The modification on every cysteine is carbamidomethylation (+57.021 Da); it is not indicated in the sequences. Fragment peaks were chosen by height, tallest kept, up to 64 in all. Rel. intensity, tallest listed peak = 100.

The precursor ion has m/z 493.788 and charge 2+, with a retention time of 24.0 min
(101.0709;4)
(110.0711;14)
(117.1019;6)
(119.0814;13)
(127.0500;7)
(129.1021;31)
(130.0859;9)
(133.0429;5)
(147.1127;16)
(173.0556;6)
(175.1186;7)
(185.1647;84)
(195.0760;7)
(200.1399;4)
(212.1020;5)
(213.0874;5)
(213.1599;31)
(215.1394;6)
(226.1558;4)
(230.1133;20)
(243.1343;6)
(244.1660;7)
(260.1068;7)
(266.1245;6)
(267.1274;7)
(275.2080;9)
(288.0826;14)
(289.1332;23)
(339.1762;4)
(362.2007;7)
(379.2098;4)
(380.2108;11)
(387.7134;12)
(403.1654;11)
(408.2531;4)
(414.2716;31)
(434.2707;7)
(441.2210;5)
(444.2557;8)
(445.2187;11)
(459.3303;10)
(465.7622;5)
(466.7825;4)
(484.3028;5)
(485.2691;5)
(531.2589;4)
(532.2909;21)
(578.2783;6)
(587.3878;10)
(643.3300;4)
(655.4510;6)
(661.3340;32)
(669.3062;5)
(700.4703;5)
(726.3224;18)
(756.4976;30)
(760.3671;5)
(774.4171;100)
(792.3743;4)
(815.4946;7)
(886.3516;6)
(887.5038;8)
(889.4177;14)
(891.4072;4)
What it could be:
#1 VIIECKPK, very strong
PTMs: only the fixed ones; Chemical formula: C44H79N11O12S; Theoretical neutral mass: 985.5630 Da; Share of listed intensity explained: 53%; Protein: Contactin-1 (CNTN1, Q12860); Position in protein: 432-439; Organism: Homo sapiens; Precursor neutral mass: 985.561 Da; Order taken from the database: C5-K6
Identified fragments:
mz,ion
129.1021,y1-18
130.0859,y1-17
133.0429,Imm-C(cam)
147.1127,y1
185.1647,a2
213.1599,b2
215.1394,IE-28 internal
226.1558,y2-18
243.1343,IE internal
244.1660,y2
289.1332,CK internal
387.7134,y6^2+
403.1654,IEC internal
444.2557,y7^2+
531.2589,IECK internal
532.2909,y4
643.3300,y5-18
661.3340,y5
774.4171,y6
887.5038,y7

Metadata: Taxon: Homo sapiens. Conditions of this sample: material: retinal pigment epithelium, organelle-enriched fraction; clinical group: early AMD (Minnesota Grading System stage 2). Digestion enzyme: trypsin. Instrument for these spectra: Orbitrap Fusion Lumos.